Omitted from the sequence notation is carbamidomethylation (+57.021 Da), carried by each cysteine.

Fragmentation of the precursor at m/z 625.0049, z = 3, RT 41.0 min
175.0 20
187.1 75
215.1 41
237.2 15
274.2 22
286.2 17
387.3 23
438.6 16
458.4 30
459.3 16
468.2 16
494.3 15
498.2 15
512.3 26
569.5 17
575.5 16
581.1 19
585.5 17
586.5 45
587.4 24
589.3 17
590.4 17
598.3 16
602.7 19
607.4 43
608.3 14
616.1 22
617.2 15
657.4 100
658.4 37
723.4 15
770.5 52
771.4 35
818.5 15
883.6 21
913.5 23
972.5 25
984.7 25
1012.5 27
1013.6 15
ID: DVAGDGTTTATLLAQAIVR
Posterior probability: 99%
Formula: C79H137N23O29
Mass error: -1.3 ppm
Cleavage: one end was not made by the enzyme
Residues whose order the peaks leave open: D1-V2, G4-T9
Ions assigned:
175.0  y1
274.2  y2
387.3  y3
458.4  y4
586.5  y5
657.4  y6
770.5  y7
883.6  y8
984.7  y9
215.1  b2
286.2  b3
818.5  b9
598.3  b7-H2O
187.1  a2
658.4  y6 isotope

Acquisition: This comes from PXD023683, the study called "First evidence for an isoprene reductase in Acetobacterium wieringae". Recorded for this sample: organism: enrichment culture (Acetobacterium wieringae and Comamonas sp.); material: cells; medium: H2/bicarbonate minimal medium; treatment: isoprene; time: 10 days. Protease used: trypsin. Acquired on Orbitrap Fusion Lumos with HCD. Expect fragment mass errors of up to 0.5 m/z.